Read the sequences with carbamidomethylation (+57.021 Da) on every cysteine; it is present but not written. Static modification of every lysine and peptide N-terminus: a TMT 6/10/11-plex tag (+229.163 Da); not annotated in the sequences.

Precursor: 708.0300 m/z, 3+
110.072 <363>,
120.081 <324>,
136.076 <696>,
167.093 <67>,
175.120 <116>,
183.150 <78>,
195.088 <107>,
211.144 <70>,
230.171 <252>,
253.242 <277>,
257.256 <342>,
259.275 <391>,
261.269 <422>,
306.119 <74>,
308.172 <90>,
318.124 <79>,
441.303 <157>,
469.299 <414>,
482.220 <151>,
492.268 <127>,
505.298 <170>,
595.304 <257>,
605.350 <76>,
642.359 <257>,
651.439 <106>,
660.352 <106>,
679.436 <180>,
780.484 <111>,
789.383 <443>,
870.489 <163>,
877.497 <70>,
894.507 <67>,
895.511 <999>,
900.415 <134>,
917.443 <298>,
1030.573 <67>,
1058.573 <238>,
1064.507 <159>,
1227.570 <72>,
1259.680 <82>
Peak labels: y(1) +R = 175.120, y(6) = 660.352, y(8) +PL = 870.489, b(2) +FQ = 505.298, b(3) +H = 642.359, Imm-H = 110.072, Imm-F = 120.081, Imm-Y = 136.076, whole tag = 230.171
Proposed sequence: FQHYFDNAPLMTVPGR
Probability: 0.90
Mods: only the fixed ones; Formula: C95[13C]4H145N24[15N]O25S; Precursor mass error: +0.6 ppm; Intensity explained: 28%; Bonds covered: 5 of 15; From protein: RNA helicase (MGAL_10B046676, A0A8B6EDS8); Protein's organism: Mytilus galloprovincialis

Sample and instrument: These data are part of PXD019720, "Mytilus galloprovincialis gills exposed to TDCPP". Organism(s): Mytilus galloprovincialis. Sample details: run type: fraction series; material: gills; mixed conditions: control, solvent control (acetone) and TDCPP 10 µg/L at 7 and 28 days; extract: high pH reversed-phase peptide fraction; fraction: fraction 7. Peptides were produced with trypsin as the protease. Spectra were acquired on LTQ Orbitrap Elite.